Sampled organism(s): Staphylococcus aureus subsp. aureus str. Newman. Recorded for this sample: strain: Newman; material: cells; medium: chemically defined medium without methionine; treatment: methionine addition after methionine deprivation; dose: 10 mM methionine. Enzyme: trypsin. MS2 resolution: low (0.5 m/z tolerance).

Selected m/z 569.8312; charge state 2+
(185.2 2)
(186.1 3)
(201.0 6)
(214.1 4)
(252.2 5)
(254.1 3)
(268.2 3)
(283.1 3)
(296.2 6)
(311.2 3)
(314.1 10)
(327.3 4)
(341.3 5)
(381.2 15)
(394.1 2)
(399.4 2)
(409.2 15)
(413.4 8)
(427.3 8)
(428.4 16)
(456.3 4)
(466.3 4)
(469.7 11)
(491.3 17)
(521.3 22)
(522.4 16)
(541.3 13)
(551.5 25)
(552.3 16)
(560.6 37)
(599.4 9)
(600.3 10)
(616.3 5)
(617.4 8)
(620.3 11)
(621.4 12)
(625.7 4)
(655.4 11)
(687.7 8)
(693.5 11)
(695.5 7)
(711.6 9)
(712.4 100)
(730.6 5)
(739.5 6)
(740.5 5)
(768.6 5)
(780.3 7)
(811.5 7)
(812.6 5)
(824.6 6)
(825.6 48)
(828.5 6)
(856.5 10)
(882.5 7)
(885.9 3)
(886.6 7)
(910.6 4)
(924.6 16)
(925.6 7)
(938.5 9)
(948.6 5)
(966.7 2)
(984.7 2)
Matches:
  EAIIGNLSSVK[+8.0142] | 0.99
Elemental formula: C43[13C]6H87N11[15N]2O17 | Calculated mass: 1137.6485 Da | Error: -0.6 ppm | Protein match: S-formylglutathione hydrolase (estA, A0A0H3KFB7) | Position in protein: 164-174 | Taxon: Staphylococcus aureus | Observed mass: 1137.648 Da | Residues the ladder does not order: E1-A2
Interpreted peaks: 254.1 y2, 296.2 b3-H2O, 314.1 b3, 341.3 y3, 399.4 a4, 409.2 b4-H2O, 413.4 y8^2, 427.3 b4, 428.4 y4, 456.3 a5, 466.3 b5-H2O, 469.7 y9^2, 541.3 y5, 560.6 precursor-H2O^2, 655.4 y6, 693.5 b7-H2O, 695.5 y7-NH3, 711.6 b7, 712.4 y7, 825.6 y8, 938.5 y9, 966.7 b10-H2O, 984.7 b10